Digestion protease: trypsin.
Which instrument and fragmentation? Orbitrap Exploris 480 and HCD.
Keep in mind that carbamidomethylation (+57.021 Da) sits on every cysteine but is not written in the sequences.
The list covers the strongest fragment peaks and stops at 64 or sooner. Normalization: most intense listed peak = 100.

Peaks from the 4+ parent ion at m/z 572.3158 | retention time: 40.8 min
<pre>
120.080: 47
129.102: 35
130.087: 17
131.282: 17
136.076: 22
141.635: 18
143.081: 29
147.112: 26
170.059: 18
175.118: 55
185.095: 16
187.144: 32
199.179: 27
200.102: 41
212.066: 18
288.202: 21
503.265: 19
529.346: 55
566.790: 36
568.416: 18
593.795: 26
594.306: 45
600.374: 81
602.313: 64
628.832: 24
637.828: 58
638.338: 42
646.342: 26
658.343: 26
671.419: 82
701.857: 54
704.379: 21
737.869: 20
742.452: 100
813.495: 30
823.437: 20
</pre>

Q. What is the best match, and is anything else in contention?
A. QQQLLHQQQAAQAAAAAQLLR - confident

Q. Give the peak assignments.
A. y1 at 175.12, y2 at 288.20, y4 at 529.35, y5 at 600.37, y6 at 671.42, y7 at 742.45, y8 at 813.50, b9(2+) at 566.79, b10(2+) at 602.31, b11(2+) at 637.83, b12(2+) at 701.86, b10-17(2+) at 593.80, b11-18(2+) at 628.83, internal AA at 143.08, internal QA at 200.10

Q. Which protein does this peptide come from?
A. MOG interacting and ectopic P-granules protein 1 (mep-1, Q21502), residues 560 to 580.

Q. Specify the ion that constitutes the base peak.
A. Ion: y7. m/z: 742.452. Corresponds to the last 7 residues (AAAQLLR), charge 1+.